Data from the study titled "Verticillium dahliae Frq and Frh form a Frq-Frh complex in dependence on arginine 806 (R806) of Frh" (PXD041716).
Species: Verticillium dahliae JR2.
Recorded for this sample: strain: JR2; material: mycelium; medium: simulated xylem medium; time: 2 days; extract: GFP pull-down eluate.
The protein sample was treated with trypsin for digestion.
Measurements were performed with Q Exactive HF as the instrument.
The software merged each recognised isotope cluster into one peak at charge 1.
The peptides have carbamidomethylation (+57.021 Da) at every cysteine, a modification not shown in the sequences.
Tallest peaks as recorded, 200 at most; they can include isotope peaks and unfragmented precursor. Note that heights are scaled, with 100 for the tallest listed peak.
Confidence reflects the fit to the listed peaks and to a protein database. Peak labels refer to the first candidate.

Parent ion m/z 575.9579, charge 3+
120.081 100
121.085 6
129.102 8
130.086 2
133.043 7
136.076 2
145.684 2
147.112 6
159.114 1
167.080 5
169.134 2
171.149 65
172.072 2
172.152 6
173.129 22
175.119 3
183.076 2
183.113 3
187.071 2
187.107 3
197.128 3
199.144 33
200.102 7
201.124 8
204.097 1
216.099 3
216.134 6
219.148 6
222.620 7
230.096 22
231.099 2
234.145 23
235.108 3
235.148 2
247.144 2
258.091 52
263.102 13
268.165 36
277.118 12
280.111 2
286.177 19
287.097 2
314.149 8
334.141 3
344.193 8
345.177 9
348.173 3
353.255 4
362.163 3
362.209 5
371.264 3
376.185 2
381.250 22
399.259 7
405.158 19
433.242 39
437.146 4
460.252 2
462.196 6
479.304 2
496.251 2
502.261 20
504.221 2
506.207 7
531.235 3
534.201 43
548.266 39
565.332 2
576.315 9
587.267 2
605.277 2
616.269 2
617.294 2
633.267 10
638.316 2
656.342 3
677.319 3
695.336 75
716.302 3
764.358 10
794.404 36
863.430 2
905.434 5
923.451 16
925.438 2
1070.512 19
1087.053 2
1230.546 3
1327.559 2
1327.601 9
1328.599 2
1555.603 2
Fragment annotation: y1 147.112, y2 234.145, y3 362.209, y4 433.242, y5 548.266, y6 695.336, y6++ 348.173, y7 794.404, y8 923.451, y9 1070.512, y10 1230.546, y11 1327.601, y13++ 764.358, b2 199.144, b3 286.177, b4 399.259, b6 656.342, y1-H2O 129.102, y1-NH3 130.086, y2-H2O 216.134, y3-H2O 344.193, y3-NH3 345.177, y5-NH3 531.235, y6-H2O 677.319, y8-H2O 905.434, b3-H2O 268.165, b4-H2O 381.250, a2 171.149, a4 371.264, precursor++ 863.430, internal VS-CO 159.114, internal SI-CO 173.129, internal SI-H2O 183.113, internal DA 187.071, internal VS 187.107, internal AQ 200.102, internal SI 201.124, internal QS 216.099, internal VF-CO 219.148, internal PC-CO 230.096, internal FD-CO 235.108, internal VF 247.144, internal PC 258.091, internal FD 263.102, internal FE 277.118, internal FDA 334.141, internal FEV 376.185, internal PCF 405.158, internal CFE 437.146, internal FDAQ 462.196, internal PCFE 534.201, internal PCFEV 633.267, immonium F 120.081, immonium C(cam) 133.043, immonium F 13C 121.085, a2 13C 172.152, internal PC-CO 13C 231.099, y2 13C 235.148, y11 13C 1328.599
Peptide candidates: {"VVSIPCFEVFDAQSK": "99%"}
Mods: only the fixed ones; Formula: C78H120N18O24S; Cleavages seen: 13 of 14; Protein match: Transketolase (BJF96_g2608, A0A2J8FS45)